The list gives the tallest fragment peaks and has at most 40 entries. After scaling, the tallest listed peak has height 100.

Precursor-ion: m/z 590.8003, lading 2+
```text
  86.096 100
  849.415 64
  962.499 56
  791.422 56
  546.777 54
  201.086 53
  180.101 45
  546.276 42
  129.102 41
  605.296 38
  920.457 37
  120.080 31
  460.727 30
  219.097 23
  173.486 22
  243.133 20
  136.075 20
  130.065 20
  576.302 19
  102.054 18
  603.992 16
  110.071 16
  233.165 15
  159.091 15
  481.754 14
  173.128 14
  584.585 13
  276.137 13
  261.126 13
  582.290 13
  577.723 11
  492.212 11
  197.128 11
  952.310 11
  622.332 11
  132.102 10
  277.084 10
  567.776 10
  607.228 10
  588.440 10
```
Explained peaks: 219.10 -> y2 +EA; 576.30 -> y5 +PFL; 492.21 -> b4; 605.30 -> b5 +L; 849.42 -> b7 +PF; 962.50 -> b8 +L; 481.75 -> b8 2+; 546.28 -> b9 2+ +E; 201.09 -> y2-H2O; 582.29 -> precursor-NH3 2+; 243.13 -> int. LE; 86.10 -> immonium L/I; 102.05 -> immonium E; 120.08 -> immonium F; 546.78 -> b9 2+ iso1
Ranking:
#1 KTM[+15.9949]DLPFLEA (firm)
Chemical formula: C53H85N11O17S | Monoisotopic mass: 1179.5846 Da | Mass error: +1.3 ppm | Intensity explained: 54% | Cleavages seen: 5 of 9 | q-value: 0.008 | Species: Homo sapiens | Neutral mass: 1179.586 Da | Residues the ladder does not order: K1-D4, P6-F7

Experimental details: Sample: Homo sapiens. Sample details: run type: fraction series; strain: SK-N-MC expressing HLA-A*02:01; material: cells; health: Ewing sarcoma; treatment: interferon gamma; dose: 100 IU/mL; time: 24 h; extract: HLA class I peptides (bb7.2 immunoprecipitation); fraction: 1. Protease: none. Fragment spectra were generated by HCD and measured on Orbitrap Fusion.